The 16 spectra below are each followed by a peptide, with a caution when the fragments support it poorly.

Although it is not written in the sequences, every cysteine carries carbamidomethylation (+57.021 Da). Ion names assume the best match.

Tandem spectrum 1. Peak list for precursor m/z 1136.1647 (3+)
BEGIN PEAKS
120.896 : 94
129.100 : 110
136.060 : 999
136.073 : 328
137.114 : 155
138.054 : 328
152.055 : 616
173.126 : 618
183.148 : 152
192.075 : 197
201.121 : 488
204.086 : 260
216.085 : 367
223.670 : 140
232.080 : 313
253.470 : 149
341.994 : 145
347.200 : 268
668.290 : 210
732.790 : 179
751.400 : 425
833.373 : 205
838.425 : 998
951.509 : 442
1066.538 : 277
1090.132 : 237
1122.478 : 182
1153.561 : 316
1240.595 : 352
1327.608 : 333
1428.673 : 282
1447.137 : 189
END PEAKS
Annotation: nothing assigned
Proposed sequence: not identified

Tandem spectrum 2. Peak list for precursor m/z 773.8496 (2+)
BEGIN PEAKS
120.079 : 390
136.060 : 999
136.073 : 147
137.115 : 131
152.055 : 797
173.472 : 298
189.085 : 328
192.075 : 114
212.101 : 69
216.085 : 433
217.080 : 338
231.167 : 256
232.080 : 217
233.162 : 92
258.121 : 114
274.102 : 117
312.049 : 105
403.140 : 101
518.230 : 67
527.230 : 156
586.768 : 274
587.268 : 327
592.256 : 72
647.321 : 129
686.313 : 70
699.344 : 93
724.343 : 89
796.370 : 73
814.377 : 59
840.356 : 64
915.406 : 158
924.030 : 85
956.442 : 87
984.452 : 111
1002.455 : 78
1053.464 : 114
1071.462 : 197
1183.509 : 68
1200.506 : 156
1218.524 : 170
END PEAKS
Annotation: {"120.079": "imm. F", "189.085": "a2", "217.080": "b2", "231.167": "y2", "274.102": "b3", "403.140": "b4", "527.230": "y4-H2O", "686.313": "b6", "796.370": "b7-H2O", "814.377": "b7", "915.406": "b8", "984.452": "b9-H2O", "1002.455": "b9", "1071.462": "b10-H3PO4", "1218.524": "b11-H3PO4"}
Proposed sequence: SEGEFK[Label:13C(6)15N(2)]QTSS[Phospho]FLV
Confidence: more likely than not
Close rivals: SEGEFK[Label:13C(6)15N(2)]QTS[Phospho]SFLV [less likely]
From protein: Junctional adhesion molecule A (F11R, Q9Y624)

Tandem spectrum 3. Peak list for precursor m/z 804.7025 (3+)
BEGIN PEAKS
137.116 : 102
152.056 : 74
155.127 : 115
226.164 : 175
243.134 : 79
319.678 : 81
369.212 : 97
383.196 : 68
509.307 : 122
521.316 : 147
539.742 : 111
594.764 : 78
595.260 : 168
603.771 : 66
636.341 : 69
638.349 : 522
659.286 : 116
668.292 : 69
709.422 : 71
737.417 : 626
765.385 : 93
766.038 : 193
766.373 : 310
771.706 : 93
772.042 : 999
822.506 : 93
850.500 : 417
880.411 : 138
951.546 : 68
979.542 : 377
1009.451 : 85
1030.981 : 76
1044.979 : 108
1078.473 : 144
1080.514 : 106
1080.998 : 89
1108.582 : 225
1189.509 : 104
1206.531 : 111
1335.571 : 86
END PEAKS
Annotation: {"137.116": "y1-H2O", "155.127": "y1", "226.164": "y2", "243.134": "int(LE)", "319.678": "b5++", "369.212": "b6++", "383.196": "y6++", "509.307": "b4", "521.316": "y4", "539.742": "y9-H3PO4++", "603.771": "y10-H3PO4++", "636.341": "y5", "638.349": "b5", "668.292": "y11-H3PO4++", "709.422": "a6", "737.417": "b6", "765.385": "y6", "772.042": "prec-H3PO4+++", "822.506": "a7", "850.500": "b7", "880.411": "y7", "951.546": "a8", "979.542": "b8", "1009.451": "y8", "1044.979": "b17-H3PO4++", "1078.473": "y9-H3PO4", "1108.582": "b9", "1206.531": "y10-H3PO4", "1335.571": "y11-H3PO4"}
Proposed sequence: R[Label:13C(6)15N(4)]TIQEVLEEQS[Phospho]EDEDR[Label:13C(6)15N(4)]EAK[Label:13C(6)15N(2)]
Confidence: almost certain
Monoisotopic mass: 2411.0848 Da
From protein: DNA ligase 1 (LIG1, P18858)

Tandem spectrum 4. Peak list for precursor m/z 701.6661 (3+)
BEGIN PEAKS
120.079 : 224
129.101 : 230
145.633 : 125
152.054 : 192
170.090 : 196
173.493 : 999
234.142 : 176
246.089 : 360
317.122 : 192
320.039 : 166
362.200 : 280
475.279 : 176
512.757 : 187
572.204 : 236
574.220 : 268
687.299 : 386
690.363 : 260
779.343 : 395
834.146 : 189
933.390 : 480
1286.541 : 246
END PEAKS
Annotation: {"129.101": "y1-H2O", "234.142": "y2", "246.089": "b2", "317.122": "b3", "362.200": "y3", "475.279": "y4", "572.204": "int(IY[Phospho]SQ)", "574.220": "b5", "687.299": "b6", "690.363": "y6", "933.390": "y7", "1286.541": "y10-NH3"}
Proposed sequence: NMAEQIIQEIY[Phospho]SQIQSK
Confidence: highly likely
Close rivals: NMAEQIIQEIYS[Phospho]QIQSK [less likely]
Monoisotopic mass: 2101.9755 Da
From protein: Transketolase (TKT, P29401)

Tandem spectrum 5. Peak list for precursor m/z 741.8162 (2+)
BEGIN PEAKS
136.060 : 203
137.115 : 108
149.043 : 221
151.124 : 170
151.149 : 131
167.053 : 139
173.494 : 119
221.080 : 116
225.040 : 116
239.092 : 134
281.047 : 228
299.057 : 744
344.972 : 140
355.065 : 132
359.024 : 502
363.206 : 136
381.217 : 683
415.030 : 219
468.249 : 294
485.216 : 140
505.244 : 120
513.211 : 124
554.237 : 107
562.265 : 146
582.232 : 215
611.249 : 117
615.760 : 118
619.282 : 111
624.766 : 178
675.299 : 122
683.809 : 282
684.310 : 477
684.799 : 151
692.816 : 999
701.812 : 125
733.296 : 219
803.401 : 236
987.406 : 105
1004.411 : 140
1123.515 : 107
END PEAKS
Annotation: {"137.115": "y1-H2O", "363.206": "y3-H2O", "381.217": "y3", "468.249": "y4", "485.216": "a5", "505.244": "y9-H3PO4++", "513.211": "b5", "554.237": "y9++", "562.265": "y11-H3PO4++", "582.232": "b6-H3PO4", "611.249": "y11++", "615.760": "b12-H3PO4++", "619.282": "y12-H3PO4++", "692.816": "prec-H3PO4++", "733.296": "prec-NH3++", "803.401": "y7", "1004.411": "b10-H3PO4", "1123.515": "y11-H3PO4"}
Proposed sequence: FNGGHS[Phospho]PTHSPEK[Label:13C(6)15N(2)]
Confidence: almost certain
Monoisotopic mass: 1481.6180 Da
From protein: CD2-associated protein (CD2AP, Q9Y5K6)

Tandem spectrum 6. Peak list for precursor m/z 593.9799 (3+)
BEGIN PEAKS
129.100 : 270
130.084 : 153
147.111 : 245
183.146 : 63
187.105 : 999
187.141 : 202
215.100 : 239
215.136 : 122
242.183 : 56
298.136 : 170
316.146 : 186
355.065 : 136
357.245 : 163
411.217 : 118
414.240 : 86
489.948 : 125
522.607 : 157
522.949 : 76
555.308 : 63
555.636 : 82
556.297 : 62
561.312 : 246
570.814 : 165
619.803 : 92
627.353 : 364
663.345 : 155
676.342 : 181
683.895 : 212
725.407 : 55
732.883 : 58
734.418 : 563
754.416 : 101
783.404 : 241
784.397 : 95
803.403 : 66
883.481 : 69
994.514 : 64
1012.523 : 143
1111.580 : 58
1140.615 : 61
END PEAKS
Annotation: {"129.100": "y1-H2O", "130.084": "y1-NH3", "147.111": "y1", "187.105": "a2", "187.141": "int(TL-CO)", "215.100": "b2", "215.136": "int(TL)", "242.183": "y2-H2O", "316.146": "b3", "357.245": "y3", "411.217": "b4-H2O", "522.607": "y13+++", "522.949": "y13+++ M+1", "555.636": "y14+++", "561.312": "prec-H3PO4+++", "570.814": "y10-H3PO4++", "619.803": "y10++", "627.353": "y11-H3PO4++", "663.345": "b12-H3PO4++", "676.342": "y11++", "683.895": "y12-H3PO4++", "732.883": "y12++", "734.418": "y13-H3PO4++", "783.404": "y13++", "1140.615": "y10-H3PO4"}
Proposed sequence: DVTLLKETERAS[Phospho]PIK
Confidence: more likely than not
Close rivals: DVTLLKET[Phospho]ERASPIK [less likely]
From protein: Microtubule-associated protein 4 (MAP4, P27816)

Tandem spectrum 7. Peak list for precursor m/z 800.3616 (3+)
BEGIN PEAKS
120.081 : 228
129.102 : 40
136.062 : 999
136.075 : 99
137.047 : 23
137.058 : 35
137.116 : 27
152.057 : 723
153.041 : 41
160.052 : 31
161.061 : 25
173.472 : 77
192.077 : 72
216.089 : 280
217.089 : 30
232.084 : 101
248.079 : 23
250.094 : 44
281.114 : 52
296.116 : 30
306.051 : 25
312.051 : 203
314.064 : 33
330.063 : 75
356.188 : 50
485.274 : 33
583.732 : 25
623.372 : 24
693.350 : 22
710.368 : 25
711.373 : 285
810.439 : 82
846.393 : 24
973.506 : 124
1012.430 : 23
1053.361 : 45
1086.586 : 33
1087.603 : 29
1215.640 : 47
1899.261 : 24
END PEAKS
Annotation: nothing assigned
Proposed sequence: unidentified

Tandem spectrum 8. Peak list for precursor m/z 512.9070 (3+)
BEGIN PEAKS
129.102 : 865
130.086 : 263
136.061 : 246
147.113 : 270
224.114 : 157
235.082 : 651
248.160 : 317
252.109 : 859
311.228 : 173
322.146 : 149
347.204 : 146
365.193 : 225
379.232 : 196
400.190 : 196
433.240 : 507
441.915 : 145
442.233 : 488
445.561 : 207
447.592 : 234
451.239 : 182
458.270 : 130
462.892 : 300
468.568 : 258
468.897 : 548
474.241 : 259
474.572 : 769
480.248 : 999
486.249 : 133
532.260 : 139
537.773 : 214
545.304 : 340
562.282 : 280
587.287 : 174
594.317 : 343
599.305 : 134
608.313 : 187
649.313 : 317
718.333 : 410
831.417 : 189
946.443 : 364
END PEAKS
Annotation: {"129.102": "y1-H2O", "130.086": "y1-NH3", "147.113": "y1", "224.114": "a2", "235.082": "b2-NH3", "248.160": "y2", "252.109": "b2", "365.193": "b3", "433.240": "y4", "480.248": "prec-H3PO4+++", "532.260": "b10-H3PO4++", "537.773": "y10-H3PO4++", "562.282": "y5", "594.317": "y11-H3PO4++", "608.313": "b5", "649.313": "y6", "718.333": "y7-H3PO4", "831.417": "y8-H3PO4", "946.443": "y9-H3PO4"}
Proposed sequence: NHLKDLS[Phospho]SEGQTK
Confidence: highly likely
Close rivals: NHLKDLSS[Phospho]EGQTK [less likely]
Monoisotopic mass: 1535.6981 Da
From protein: Centromere protein Q (CENPQ, Q7L2Z9)

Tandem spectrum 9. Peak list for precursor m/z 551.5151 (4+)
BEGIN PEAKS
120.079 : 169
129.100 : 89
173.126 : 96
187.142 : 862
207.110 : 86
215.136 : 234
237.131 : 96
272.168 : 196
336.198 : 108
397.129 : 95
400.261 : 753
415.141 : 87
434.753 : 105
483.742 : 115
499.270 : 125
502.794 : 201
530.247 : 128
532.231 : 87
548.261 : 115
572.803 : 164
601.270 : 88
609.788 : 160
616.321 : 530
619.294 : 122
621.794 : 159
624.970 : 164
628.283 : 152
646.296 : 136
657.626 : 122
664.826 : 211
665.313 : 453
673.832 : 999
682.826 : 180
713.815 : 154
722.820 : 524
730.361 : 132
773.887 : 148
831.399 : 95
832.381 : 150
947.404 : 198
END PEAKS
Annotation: {"120.079": "imm. F", "129.100": "y1-H2O", "187.142": "a2", "215.136": "b2", "400.261": "y3", "434.753": "y7-H3PO4++", "483.742": "y7++", "499.270": "y8-H3PO4++", "548.261": "y8++", "572.803": "y9-H3PO4++", "616.321": "y10-H3PO4++", "621.794": "y9++", "628.283": "b6-H2O", "646.296": "b6", "665.313": "y10++", "673.832": "y11-H3PO4++", "713.815": "y11-H2O++", "722.820": "y11++", "773.887": "y13-H3PO4++", "831.399": "y14-H3PO4++"}
Proposed sequence: TLQTDSIDSFETQRT[Phospho]PRK
Confidence: highly likely
Close rivals: TLQTDSIDSFET[Phospho]QRTPRK [less likely]
Monoisotopic mass: 2202.0318 Da
From protein: Retinoblastoma-associated protein (RB1, P06400)

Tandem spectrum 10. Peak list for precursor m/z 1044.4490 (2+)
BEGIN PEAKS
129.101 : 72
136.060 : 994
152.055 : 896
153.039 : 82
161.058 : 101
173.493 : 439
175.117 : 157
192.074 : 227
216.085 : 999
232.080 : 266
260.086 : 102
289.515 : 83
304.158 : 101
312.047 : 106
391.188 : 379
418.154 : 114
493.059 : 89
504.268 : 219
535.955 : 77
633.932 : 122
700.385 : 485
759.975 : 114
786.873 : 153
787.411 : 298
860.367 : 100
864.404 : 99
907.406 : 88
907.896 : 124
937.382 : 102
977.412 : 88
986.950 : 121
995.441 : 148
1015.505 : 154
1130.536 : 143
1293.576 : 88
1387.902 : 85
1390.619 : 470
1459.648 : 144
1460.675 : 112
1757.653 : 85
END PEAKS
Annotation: {"175.117": "y1", "260.086": "int(SGD)", "304.158": "y2", "391.188": "y3", "418.154": "b5", "504.268": "y4", "700.385": "y6", "786.873": "y14-H3PO4++", "787.411": "y7", "860.367": "b9-H3PO4", "995.441": "prec-H3PO4++", "1015.505": "y9", "1130.536": "y10", "1293.576": "y11", "1390.619": "y12", "1459.648": "y13-H3PO4", "1460.675": "y13-H3PO4 M+1"}
Proposed sequence: ASSGDIS[Phospho]PYDNNSPVLSER
Confidence: almost certain
Monoisotopic mass: 2086.8845 Da
From protein: Rho GTPase-activating protein 6 (ARHGAP6, O43182)

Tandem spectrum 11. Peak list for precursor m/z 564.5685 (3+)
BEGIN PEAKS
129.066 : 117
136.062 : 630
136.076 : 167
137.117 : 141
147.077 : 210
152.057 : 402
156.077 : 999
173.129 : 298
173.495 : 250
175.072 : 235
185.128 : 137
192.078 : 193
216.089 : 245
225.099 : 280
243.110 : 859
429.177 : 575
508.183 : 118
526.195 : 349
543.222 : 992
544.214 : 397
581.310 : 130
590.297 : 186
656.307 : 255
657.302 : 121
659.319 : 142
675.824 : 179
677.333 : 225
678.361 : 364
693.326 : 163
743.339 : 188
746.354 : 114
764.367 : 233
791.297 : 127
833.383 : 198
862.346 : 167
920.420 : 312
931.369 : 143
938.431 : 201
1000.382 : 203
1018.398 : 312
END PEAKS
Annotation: {"147.077": "a2", "156.077": "y1", "175.072": "b2", "225.099": "y2-H2O", "243.110": "y2", "429.177": "y4", "526.195": "y5-NH3", "543.222": "y5", "656.307": "y6", "657.302": "y6 M+1", "675.824": "y13++", "693.326": "b7-H3PO4", "743.339": "y7", "764.367": "b8-H3PO4", "791.297": "b7", "862.346": "b8", "931.369": "b9-H2O", "938.431": "b10-H3PO4", "1018.398": "b10-H2O"}
Proposed sequence: SSS[Phospho]PR[Label:13C(6)15N(4)]GEASSLNGESH
Confidence: highly likely
Monoisotopic mass: 1690.6823 Da
From protein: YY1-associated factor 2 (YAF2, Q8IY57)

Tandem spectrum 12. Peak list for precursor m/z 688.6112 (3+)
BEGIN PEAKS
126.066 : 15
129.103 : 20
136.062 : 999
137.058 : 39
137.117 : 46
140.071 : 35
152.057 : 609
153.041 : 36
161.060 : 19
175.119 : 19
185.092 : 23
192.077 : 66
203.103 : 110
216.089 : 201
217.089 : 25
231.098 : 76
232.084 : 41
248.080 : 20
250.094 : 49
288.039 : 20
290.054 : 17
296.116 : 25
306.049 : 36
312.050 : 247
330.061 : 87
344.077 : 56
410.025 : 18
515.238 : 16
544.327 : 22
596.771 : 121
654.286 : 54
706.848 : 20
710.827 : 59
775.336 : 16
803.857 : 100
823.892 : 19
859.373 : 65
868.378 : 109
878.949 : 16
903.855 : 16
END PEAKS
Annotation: {"175.119": "y1", "203.103": "a2", "231.098": "b2", "515.238": "y9-H3PO4++", "596.771": "y10-H3PO4++", "654.286": "y11-H3PO4++", "710.827": "y12-H3PO4++", "775.336": "y13-H3PO4++", "803.857": "y14-H3PO4++", "868.378": "y15-H3PO4++"}
Proposed sequence: TEEGEIDYS[Phospho]AEEGENRR
Confidence: almost certain
Monoisotopic mass: 2062.8117 Da
From protein: Heterogeneous nuclear ribonucleoprotein L-like (HNRNPLL, Q8WVV9)

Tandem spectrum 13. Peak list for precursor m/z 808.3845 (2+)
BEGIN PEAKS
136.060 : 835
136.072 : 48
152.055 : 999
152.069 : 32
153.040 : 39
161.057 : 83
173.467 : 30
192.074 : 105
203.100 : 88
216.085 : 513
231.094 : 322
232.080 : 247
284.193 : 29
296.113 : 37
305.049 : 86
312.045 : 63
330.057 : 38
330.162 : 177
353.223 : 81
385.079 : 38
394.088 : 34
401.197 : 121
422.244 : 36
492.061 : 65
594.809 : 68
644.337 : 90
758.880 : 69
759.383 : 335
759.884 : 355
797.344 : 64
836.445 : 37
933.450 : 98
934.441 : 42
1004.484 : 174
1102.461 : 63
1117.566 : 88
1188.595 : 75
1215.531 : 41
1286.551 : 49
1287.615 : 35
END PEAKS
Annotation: {"203.100": "a2", "231.094": "b2", "284.193": "int(VAL)", "330.162": "b3", "353.223": "y3", "401.197": "b4", "422.244": "y4-H3PO4", "594.809": "y11-H3PO4++", "644.337": "y12-H3PO4++", "759.383": "prec-H3PO4++", "759.884": "prec-H3PO4++ M+1", "797.344": "y7-H3PO4", "836.445": "b8", "933.450": "y8-H3PO4", "934.441": "y8-H3PO4 M+1", "1004.484": "y9-H3PO4", "1102.461": "y9", "1117.566": "y10-H3PO4"}
Proposed sequence: TEVALAK[Label:13C(6)15N(2)]DMES[Phospho]PTK[Label:13C(6)15N(2)]
Confidence: almost certain
Monoisotopic mass: 1614.7547 Da
From protein: Microtubule-associated protein 4 (MAP4, P27816)

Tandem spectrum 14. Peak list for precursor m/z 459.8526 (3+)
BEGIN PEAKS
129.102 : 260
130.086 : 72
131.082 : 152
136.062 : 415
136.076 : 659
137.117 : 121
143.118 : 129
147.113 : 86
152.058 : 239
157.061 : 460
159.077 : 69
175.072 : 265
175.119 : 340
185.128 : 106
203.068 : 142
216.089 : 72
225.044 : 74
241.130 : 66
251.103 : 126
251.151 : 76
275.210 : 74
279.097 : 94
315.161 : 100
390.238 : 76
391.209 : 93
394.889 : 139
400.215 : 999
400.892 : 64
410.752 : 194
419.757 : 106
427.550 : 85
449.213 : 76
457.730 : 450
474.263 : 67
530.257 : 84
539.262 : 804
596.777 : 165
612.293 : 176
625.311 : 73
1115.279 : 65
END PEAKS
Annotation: {"136.076": "imm. Y", "175.072": "a2", "175.119": "y1", "203.068": "b2", "251.103": "int(DY-CO)", "279.097": "int(DY)", "315.161": "y6-H3PO4++", "400.215": "y8-H3PO4++", "449.213": "y8++", "457.730": "y9-H3PO4++", "539.262": "y10-H3PO4++", "596.777": "y11-H3PO4++"}
Proposed sequence: SDYDGIGS[Phospho]RGDR
Confidence: almost certain
Monoisotopic mass: 1376.5358 Da
From protein: ATP-dependent RNA helicase DDX3X (DDX3X, O00571)

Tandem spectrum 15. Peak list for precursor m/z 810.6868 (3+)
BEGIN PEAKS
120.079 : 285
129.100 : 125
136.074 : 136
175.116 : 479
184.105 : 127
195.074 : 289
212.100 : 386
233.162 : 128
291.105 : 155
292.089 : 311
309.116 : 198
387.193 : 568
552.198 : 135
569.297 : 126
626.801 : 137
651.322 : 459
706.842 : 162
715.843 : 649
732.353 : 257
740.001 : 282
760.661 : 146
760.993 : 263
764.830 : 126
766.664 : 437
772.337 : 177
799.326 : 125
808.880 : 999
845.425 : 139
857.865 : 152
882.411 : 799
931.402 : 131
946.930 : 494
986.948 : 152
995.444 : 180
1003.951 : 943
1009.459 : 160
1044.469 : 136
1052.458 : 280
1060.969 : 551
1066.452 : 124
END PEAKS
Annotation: {"120.079": "imm. F", "136.074": "imm. Y", "175.116": "y1", "184.105": "a2", "195.074": "b2-NH3", "212.100": "b2", "309.116": "b3-NH3", "387.193": "y3", "552.198": "b5-NH3", "569.297": "y5-H3PO4", "651.322": "y11-H3PO4++", "715.843": "y12-H3PO4++", "732.353": "y6-H3PO4", "764.830": "y12++", "808.880": "y13-H3PO4++", "857.865": "y13++", "931.402": "y14++", "946.930": "y15-H3PO4++", "1003.951": "y16-H3PO4++", "1060.969": "y17-H3PO4++"}
Proposed sequence: NPNNEFWEANRDIYLS[Phospho]PDR
Confidence: almost certain
Monoisotopic mass: 2429.0438 Da
From protein: U2 small nuclear ribonucleoprotein auxiliary factor 35 kDa subunit-related protein 2 (ZRSR2, Q15696)

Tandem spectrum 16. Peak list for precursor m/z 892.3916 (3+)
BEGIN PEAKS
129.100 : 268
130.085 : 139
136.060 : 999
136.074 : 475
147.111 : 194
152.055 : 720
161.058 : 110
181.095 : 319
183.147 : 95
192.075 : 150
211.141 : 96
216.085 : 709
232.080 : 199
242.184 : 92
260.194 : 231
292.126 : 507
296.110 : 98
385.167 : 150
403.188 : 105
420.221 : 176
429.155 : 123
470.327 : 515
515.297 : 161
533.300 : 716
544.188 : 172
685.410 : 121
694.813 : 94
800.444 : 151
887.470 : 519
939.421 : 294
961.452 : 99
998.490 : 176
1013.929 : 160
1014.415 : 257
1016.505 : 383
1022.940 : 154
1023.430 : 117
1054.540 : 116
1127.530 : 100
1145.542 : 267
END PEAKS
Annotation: {"129.100": "y1-H2O", "130.085": "y1-NH3", "136.074": "imm. Y", "147.111": "y1", "183.147": "int(LP-CO)", "211.141": "int(LP)", "242.184": "y2-H2O", "260.194": "y2", "292.126": "b2", "403.188": "b3-NH3", "420.221": "b3", "429.155": "int(PSDE)", "470.327": "y4", "515.297": "b4-H2O", "533.300": "b4", "544.188": "int(PSDED)", "685.410": "y6", "800.444": "y7", "887.470": "y8", "961.452": "b8", "998.490": "y9-H2O", "1016.505": "y9", "1022.940": "y19-H3PO4++", "1023.430": "y19-H3PO4++ M+1", "1127.530": "y10-H2O", "1145.542": "y10"}
Proposed sequence: YQKLPSDEDES[Phospho]GTEESDNTPLLK
Confidence: highly likely
Close rivals: YQKLPS[Phospho]DEDESGTEESDNTPLLK [less likely]
Monoisotopic mass: 2674.1535 Da
From protein: Kinase D-interacting substrate of 220 kDa (KIDINS220, Q9ULH0)

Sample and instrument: Organism(s): Homo sapiens. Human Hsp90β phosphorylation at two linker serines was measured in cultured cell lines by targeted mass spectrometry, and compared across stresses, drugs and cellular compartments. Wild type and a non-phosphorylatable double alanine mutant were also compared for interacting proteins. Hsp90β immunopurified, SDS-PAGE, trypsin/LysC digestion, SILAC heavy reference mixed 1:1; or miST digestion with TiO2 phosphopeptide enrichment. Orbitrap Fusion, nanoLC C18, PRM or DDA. Acquisition was done on Orbitrap Fusion.